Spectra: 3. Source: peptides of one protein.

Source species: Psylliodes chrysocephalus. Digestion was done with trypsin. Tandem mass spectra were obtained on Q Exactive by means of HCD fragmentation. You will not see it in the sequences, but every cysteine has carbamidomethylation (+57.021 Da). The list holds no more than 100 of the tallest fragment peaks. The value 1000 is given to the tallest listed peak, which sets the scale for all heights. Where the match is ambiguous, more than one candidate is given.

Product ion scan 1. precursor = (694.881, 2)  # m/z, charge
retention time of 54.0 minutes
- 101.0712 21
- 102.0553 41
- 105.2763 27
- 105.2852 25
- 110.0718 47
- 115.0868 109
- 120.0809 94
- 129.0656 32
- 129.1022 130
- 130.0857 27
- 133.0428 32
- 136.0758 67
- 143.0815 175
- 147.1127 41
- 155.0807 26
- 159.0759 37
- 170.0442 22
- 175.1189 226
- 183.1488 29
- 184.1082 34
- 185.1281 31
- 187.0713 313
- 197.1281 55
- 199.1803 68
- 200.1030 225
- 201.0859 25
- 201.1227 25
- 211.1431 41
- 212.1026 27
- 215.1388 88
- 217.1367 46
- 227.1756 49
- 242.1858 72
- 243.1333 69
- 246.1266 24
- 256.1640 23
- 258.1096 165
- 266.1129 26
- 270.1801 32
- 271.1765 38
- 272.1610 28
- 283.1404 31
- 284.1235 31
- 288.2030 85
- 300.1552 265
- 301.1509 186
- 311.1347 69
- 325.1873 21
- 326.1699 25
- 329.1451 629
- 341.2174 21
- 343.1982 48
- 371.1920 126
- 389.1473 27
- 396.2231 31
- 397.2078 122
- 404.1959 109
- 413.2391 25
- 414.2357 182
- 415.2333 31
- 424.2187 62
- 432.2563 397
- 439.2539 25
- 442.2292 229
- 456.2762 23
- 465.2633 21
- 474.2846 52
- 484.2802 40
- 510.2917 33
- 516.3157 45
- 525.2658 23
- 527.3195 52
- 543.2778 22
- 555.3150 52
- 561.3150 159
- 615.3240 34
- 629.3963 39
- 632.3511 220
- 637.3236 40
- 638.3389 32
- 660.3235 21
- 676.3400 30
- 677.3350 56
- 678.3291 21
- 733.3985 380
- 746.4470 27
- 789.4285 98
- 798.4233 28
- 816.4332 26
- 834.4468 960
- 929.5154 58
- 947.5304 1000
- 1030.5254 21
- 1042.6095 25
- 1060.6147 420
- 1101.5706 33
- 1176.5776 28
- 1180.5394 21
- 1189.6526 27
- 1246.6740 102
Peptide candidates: {"AAGEILTTASWIR": "very strong"}
Ions assigned:
101.0712: int(AG-CO)
102.0553: immonium E
115.0868: a2
129.0656: int(AG)
143.0815: b2
159.0759: int(AS)
175.1189: y1
187.0713: int(GE)
197.1281: int(LT-H2O)
199.1803: int(IL-CO)
200.1030: b3
215.1388: int(LT)
227.1756: int(IL)
243.1333: int(EI)
258.1096: int(AGE)
271.1765: y2-NH3
288.2030: y2
300.1552: int(GEI)
301.1509: a4
311.1347: b4-H2O
329.1451: b4
371.1920: int(AGEI)
413.2391: int(GEIL)
414.2357: a5
424.2187: b5-H2O
442.2292: b5
465.2633: y8-H2O^2
474.2846: y3
527.3195: a6
555.3150: b6
561.3150: y4
615.3240: y5-NH3
632.3511: y5
733.3985: y6
816.4332: y7-H2O
834.4468: y7
929.5154: y8-H2O
947.5304: y8
1042.6095: y9-H2O
1060.6147: y9
1189.6526: y10
1246.6740: y11

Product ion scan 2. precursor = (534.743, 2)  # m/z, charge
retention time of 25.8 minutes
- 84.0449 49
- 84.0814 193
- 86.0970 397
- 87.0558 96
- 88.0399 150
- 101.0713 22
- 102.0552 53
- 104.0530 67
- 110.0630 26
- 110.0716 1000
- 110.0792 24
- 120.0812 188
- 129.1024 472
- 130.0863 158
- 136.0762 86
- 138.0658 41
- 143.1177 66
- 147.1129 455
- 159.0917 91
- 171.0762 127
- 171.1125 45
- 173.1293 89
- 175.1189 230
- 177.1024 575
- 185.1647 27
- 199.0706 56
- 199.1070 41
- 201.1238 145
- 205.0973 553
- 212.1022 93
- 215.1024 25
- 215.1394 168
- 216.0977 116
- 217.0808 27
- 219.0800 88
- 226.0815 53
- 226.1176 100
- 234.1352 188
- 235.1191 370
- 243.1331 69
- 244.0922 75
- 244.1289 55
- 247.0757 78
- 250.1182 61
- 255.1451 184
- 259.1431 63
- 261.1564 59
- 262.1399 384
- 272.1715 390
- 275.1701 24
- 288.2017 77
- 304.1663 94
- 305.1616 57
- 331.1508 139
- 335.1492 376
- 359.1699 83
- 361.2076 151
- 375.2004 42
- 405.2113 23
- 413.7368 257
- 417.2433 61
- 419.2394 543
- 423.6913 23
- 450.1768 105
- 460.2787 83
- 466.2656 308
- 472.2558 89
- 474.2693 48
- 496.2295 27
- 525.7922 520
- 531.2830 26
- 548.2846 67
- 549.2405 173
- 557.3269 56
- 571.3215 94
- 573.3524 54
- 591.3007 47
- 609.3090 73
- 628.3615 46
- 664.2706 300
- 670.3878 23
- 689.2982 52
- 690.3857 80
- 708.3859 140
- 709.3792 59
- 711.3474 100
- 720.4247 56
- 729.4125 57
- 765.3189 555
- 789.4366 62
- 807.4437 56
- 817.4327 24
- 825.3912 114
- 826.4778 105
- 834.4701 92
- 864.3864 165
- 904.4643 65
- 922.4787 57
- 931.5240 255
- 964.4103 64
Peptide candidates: {"GFVTDVDCR": "very strong"}
Ions assigned:
88.0399: immonium D
120.0812: immonium F
175.1189: y1
177.1024: a2
205.0973: b2
304.1663: b3
335.1492: y2
405.2113: b4
423.6913: y7-H2O^2
450.1768: y3
549.2405: y4
664.2706: y5
765.3189: y6
864.3864: y7
Probably co-isolated: HPNFLVVDK/2 at m/z 534.80, with y1 147.1129, b2 235.1191, y2 262.1399, y3 361.2076, y4 460.2787, b4 496.2295, b6 708.3859, y6 720.4247, y7 834.4701, b8 922.4787, y8 931.5240

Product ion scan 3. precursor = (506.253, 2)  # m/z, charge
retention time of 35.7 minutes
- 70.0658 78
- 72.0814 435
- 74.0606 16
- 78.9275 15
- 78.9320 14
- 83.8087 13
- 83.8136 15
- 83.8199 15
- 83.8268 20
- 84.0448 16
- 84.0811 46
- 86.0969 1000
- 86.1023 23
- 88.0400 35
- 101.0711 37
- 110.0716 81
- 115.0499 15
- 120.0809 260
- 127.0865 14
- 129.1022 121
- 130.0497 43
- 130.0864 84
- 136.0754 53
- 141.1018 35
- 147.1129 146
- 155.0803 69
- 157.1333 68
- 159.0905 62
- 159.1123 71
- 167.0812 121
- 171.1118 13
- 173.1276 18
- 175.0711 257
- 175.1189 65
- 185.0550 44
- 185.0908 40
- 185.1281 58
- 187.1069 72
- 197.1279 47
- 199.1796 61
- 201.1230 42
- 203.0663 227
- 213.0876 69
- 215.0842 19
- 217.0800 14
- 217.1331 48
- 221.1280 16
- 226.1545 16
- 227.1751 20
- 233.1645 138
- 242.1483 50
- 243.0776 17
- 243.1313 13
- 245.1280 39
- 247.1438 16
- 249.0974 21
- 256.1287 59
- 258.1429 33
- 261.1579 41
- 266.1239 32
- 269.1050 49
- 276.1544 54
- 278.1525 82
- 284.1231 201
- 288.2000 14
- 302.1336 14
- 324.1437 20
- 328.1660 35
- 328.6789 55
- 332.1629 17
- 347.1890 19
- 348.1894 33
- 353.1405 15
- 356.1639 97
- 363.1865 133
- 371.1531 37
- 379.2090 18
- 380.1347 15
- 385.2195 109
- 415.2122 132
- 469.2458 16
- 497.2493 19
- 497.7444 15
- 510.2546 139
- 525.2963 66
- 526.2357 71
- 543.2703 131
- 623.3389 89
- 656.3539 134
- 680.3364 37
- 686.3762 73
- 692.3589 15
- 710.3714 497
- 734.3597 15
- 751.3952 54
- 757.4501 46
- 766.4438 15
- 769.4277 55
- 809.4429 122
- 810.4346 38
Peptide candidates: {"DSVSLFSEK": "very strong"}
Ions assigned:
72.0814: immonium V
84.0448: immonium E-H2O
84.0811: immonium K-NH3
86.0969: immonium L/I
88.0400: a1
120.0809: immonium F
129.1022: y1-H2O
130.0864: y1-NH3
147.1129: y1
159.1123: int(SV-CO)
173.1276: int(SL-CO)
175.0711: a2
185.0550: b2-H2O
187.1069: int(SV)
201.1230: int(SL)
203.0663: b2
217.0800: int(SE)
233.1645: int(LF-CO)
258.1429: y2-H2O
261.1579: int(LF)
276.1544: y2
284.1231: b3-H2O
302.1336: b3
348.1894: int(SLF)
363.1865: y3
371.1531: b4-H2O
497.2493: prec-H2O^2
497.7444: prec-NH3^2
510.2546: y4
623.3389: y5
692.3589: y6-H2O
710.3714: y6
809.4429: y7

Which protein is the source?
Glutamate--cysteine ligase (PSYICH_LOCUS5878, A0A9P0CSK8).

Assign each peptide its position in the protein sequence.
GFVTDVDCR (284-292), DSVSLFSEK (374-382), AAGEILTTASWIR (565-577).

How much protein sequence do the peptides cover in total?
Covered: 31 of 638 residues = 5%.